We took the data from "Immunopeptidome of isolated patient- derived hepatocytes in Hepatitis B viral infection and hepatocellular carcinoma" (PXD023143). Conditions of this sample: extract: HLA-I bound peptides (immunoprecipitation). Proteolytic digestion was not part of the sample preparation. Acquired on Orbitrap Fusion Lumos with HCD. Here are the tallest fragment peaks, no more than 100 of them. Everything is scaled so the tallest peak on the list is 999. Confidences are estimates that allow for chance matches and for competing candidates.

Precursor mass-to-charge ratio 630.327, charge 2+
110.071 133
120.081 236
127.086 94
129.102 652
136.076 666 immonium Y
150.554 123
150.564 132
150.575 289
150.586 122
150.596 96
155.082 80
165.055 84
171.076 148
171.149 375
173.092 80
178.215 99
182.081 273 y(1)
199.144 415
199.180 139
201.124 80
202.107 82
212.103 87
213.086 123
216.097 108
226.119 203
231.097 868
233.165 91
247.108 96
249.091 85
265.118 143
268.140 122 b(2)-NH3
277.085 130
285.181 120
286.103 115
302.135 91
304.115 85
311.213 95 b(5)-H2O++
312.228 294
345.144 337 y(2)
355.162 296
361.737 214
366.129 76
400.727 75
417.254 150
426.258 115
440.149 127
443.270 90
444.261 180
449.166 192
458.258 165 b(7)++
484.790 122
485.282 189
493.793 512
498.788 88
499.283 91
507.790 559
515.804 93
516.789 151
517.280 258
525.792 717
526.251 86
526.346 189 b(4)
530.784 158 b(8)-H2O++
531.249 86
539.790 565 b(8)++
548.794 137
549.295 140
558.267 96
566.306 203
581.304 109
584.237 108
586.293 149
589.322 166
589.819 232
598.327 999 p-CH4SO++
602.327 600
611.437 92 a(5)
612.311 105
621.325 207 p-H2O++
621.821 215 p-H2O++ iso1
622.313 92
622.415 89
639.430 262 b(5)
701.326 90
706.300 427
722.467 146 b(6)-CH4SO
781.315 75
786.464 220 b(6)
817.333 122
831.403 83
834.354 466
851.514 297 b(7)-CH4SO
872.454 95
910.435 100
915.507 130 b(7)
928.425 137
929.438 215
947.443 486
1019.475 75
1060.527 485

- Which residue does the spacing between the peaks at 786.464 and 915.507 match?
  Gap: 129.043 | Match: glutamate (E) | Residue mass: 129.043

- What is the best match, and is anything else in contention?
  - QRLKIM[+15.9949]EYY (0.99)

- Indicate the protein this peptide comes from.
  V-type proton ATPase subunit E 1 (ATP6V1E1, P36543), residues 49 to 57; the same sequence is also encoded elsewhere (other genes: 1).

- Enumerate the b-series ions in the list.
  b4, b5, b6, b7 and b8.

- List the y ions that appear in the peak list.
  y1 and y2.

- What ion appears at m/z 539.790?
  Ion: b(8)++. m/z: 539.790. Corresponds to the first 8 residues (QRLKIMEY), charge 2+.